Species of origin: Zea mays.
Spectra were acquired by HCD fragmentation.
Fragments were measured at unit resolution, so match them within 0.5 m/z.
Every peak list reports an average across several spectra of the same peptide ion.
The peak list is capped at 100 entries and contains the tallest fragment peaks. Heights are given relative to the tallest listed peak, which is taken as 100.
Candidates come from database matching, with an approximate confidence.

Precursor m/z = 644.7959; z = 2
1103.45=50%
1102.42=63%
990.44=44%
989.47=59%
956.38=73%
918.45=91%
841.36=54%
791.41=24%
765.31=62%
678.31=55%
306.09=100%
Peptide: WFNSIDSEYK - tentative
Ions assigned: 306.09 a2 | 841.36 y7 | 1102.42 y9 | 1103.45 y9 13C